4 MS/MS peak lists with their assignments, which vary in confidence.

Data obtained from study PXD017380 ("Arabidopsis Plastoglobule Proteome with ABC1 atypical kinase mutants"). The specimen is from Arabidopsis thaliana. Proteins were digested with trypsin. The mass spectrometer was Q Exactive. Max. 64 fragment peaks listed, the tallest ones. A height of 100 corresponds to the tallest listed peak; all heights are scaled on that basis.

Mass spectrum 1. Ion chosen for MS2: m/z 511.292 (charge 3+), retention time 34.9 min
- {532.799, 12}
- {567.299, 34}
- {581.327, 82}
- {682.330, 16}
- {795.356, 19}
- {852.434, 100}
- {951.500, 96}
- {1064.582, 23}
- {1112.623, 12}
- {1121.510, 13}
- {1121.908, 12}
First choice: SLGIPLVGLDTH(+57.02)PR
Match probability: 35%
Alternatives: something unlisted (prob. 65%)
Peak labels:
y4 567.299
y5 682.330
y7 852.434
y8 951.500
y9 1064.582
y9^2 532.799
y10^2 581.327

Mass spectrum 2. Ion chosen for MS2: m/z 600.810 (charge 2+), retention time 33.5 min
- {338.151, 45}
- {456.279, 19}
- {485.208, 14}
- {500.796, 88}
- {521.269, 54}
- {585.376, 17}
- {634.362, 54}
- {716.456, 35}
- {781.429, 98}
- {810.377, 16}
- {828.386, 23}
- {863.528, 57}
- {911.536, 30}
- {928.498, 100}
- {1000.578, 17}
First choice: GSQFFIC(+57.02)TIK
Match probability: 90%
Peak labels:
y4 521.269
y5 634.362
y6 781.429
y7 928.498

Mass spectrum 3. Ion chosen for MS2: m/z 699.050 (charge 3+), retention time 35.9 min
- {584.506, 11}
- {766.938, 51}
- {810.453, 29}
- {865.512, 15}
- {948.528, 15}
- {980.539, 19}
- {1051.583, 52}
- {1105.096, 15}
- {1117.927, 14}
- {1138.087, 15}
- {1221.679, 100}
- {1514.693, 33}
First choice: SLSTSSPTLGLADTFTQLKK
Match probability: 90%
Peak labels:
y7 865.512
y8 980.539
y9 1051.583
y11 1221.679
y14^2 766.938
y15^2 810.453

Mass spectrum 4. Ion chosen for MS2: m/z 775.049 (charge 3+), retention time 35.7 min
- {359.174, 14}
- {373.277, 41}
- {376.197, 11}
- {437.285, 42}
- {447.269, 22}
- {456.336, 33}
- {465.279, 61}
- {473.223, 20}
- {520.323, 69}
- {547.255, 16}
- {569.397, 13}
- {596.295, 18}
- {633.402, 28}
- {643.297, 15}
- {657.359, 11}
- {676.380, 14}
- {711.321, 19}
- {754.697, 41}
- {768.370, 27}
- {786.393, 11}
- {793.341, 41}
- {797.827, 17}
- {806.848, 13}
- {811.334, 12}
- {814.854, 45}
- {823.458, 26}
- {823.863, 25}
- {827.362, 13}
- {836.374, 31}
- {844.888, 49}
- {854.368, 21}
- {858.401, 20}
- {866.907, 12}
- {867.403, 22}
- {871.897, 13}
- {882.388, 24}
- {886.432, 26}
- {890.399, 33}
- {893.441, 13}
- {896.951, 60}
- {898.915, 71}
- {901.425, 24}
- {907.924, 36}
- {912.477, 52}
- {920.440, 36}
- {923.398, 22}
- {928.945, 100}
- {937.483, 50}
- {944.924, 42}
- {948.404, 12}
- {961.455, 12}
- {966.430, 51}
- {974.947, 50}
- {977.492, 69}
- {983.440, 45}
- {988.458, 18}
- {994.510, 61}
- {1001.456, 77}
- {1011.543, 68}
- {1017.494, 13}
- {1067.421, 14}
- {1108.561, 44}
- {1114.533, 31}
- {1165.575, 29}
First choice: IITHPNFNGNTLDNDIM(+15.99)LIK and an aluminium ion in place of three protons (+23.958 Da), position not fixed by the fragments
Match probability: 90%
Peak labels:
y3 373.277
y4 520.323
y5 633.402
y7 886.432
y8 1001.456
y9 1114.533
b4 465.279
b6 676.380
b7 823.458
b8 937.483
b9 994.510
b10 1108.561
y8-18 983.440
b4-18 447.269
b9-17 977.492
b11-18^2 596.295
a4 437.285
internal-PNF 359.174